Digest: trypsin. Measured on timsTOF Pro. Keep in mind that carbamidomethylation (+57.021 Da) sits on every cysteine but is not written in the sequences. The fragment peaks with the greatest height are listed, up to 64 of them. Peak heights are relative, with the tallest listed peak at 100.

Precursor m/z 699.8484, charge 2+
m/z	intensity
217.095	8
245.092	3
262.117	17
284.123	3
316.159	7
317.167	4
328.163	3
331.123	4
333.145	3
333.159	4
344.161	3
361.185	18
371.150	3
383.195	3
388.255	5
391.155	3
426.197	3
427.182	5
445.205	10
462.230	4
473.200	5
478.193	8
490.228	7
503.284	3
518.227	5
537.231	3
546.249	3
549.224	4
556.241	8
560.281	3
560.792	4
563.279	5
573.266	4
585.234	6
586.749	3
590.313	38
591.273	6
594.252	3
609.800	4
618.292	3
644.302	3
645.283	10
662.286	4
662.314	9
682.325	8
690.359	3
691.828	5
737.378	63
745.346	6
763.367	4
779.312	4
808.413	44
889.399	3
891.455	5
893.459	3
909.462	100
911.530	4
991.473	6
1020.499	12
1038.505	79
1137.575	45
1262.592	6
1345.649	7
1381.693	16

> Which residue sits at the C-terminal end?
Lysine, K.

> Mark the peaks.
  388.255 y3
  503.284 y4
  590.313 y5
  737.378 y6
  808.413 y7
  909.462 y8
  1038.505 y9
  1137.575 y10
  262.117 b2
  361.185 b3
  490.228 b4
  591.273 b5
  662.314 b6
  891.455 y8-18
  1020.499 y9-18
  560.281 y10-18^2+
  245.092 b2-17
  344.161 b3-17
  473.200 b4-17
  573.266 b5-18
  644.302 b6-18
  645.283 b6-17
  462.230 a4
  563.279 a5
  331.123 internal-SDQ
  478.193 internal-FSDQ

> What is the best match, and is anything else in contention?
FNVETAFSDQIK [very strong]